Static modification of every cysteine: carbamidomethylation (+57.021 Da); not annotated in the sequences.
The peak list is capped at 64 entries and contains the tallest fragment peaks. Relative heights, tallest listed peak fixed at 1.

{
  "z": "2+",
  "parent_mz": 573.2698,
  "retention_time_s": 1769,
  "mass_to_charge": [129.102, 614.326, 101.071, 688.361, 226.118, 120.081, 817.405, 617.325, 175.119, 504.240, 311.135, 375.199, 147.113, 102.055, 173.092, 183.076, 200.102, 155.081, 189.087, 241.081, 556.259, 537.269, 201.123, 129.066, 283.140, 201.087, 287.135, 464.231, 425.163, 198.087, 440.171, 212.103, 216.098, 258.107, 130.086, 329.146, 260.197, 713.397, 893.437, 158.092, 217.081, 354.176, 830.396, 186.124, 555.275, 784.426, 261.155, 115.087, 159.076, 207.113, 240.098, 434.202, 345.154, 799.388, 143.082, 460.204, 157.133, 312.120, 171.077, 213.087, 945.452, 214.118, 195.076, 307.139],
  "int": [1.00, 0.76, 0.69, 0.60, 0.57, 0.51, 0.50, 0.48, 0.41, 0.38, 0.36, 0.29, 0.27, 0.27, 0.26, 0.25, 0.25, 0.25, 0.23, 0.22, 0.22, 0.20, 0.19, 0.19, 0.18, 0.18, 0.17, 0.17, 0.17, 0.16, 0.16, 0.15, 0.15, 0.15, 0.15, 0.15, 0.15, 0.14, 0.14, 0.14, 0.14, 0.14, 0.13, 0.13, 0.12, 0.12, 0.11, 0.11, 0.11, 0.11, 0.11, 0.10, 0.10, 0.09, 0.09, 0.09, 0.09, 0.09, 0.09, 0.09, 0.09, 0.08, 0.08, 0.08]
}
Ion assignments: 175.119 -> y1; 375.199 -> y3; 504.240 -> y4; 617.325 -> y5; 688.361 -> y6; 817.405 -> y7; 201.087 -> b2; 329.146 -> b3; 158.092 -> y1-NH3; 287.135 -> y2-NH3; 799.388 -> y7-H2O; 464.231 -> y8-H2O++; 183.076 -> b2-H2O; 311.135 -> b3-H2O; 312.120 -> b3-NH3; 102.055 -> a1; 173.092 -> a2; 101.071 -> imm(Q)
Rank 1: EAQEALEAER
Conf.: 0.90
Mods: none
Calculated monoisotopic mass: 1144.5360 Da
Precursor error: -9.6 ppm
Cleavages seen: 7 of 9
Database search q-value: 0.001
Protein: GrpE protein homolog (D9Q98_001078, A0A9D4TZI9)
Location: 101-110

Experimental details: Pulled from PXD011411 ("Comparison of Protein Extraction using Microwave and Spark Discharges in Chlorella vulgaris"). Organism(s): Chlorella vulgaris. Sample details: material: whole cells; treatment: spark discharge; extract: pellet; time: directly processed. Protease for the digest: trypsin. Measured on Q Exactive (HCD).